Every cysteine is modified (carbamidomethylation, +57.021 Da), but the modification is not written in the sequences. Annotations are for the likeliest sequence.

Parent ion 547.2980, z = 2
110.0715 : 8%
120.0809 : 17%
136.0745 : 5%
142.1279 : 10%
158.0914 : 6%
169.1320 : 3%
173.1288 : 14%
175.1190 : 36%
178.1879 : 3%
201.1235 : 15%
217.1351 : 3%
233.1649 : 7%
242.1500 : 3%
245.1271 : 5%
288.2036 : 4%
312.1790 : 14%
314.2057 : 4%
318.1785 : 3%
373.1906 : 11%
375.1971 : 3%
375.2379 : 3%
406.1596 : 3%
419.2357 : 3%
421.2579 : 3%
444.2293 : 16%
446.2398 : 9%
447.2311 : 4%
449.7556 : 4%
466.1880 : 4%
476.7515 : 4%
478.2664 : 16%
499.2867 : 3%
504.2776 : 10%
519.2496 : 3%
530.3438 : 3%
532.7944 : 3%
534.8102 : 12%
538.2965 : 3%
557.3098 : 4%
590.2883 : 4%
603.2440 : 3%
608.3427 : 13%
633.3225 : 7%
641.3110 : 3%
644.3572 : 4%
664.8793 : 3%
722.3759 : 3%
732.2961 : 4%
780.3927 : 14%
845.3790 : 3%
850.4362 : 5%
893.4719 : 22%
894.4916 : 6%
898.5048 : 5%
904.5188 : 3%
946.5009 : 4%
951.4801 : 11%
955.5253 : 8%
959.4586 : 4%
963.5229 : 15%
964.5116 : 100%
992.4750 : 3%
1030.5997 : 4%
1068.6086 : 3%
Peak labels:
- y1 +R, 175.1190
- y3 +IS, 375.2379
- y4 +E, 504.2776
- y5 +E, 633.3225
- y6 +F, 780.3927
- y7 +L, 893.4719
- y8 +A, 964.5116
- b2 +(me2)-TA, 201.1235
- b3 +L, 314.2057
- y1-NH3, 158.0914
- y2-NH3, 245.1271
- y8-H2O, 946.5009
- a2, 173.1288
- prec-H2O++, 538.2965
- int FEE, 406.1596
- immonium F, 120.0809
ID: (me2)-TALFEEISR (90%)
Elemental formula: C49H80N12O16; Calculated mass: 1092.5815 Da; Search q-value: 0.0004; Source protein: Structural maintenance of chromosomes protein 1A (Smc1a, Q9CU62); Protein's organism: Mus musculus; Measured neutral mass: 1092.581 Da; Stretches of unproven order: I7-S8

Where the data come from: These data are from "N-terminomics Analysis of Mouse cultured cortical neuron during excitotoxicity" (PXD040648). The sample was obtained from Mus musculus. Cleaved with trypsin. These are HCD spectra acquired on LTQ Orbitrap.